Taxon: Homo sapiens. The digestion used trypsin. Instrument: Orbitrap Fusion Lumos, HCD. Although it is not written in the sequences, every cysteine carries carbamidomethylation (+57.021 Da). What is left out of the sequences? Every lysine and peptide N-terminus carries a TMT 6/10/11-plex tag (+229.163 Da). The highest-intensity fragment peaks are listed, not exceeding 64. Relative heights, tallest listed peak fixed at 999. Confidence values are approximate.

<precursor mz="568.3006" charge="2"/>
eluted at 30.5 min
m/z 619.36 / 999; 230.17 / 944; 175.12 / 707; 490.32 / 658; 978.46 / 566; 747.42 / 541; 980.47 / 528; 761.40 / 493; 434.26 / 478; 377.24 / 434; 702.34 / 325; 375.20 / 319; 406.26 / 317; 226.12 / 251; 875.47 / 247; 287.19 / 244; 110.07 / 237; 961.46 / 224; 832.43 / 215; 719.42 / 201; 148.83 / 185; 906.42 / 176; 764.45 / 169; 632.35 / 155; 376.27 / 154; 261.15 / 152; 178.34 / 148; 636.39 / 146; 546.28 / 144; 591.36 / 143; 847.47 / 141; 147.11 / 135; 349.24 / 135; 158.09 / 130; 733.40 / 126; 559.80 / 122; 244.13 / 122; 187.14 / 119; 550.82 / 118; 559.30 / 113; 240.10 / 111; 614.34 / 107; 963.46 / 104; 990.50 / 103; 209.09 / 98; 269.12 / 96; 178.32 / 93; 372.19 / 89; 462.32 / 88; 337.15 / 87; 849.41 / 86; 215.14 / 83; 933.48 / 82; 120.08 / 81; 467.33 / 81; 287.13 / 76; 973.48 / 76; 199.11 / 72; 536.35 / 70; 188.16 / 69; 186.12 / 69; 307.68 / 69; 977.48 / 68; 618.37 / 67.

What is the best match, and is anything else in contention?
GFPTEAER [secure]

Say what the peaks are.
* 120.08 = immonium F
* 158.09 = y1-NH3
* 175.12 = y1
* 230.17 = cleaved tag
* 287.13 = y2-NH3
* 287.19 = b1
* 375.20 = y3
* 406.26 = a2
* 434.26 = b2
* 559.30 = p-H2O(2+)
* 559.80 = p-H2O(2+) iso1
* 614.34 = b4-H2O
* 632.35 = b4
* 702.34 = y6
* 733.40 = a5
* 761.40 = b5
* 832.43 = b6
* 849.41 = y7
* 933.48 = a7
* 961.46 = b7

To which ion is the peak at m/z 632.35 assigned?
What appears at m/z 632.35 is b4, namely the first 4 residues (GFPT), charge 1+.

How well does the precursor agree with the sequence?
Using the theoretical m/z of 568.3009, one obtains an error of -0.5 ppm.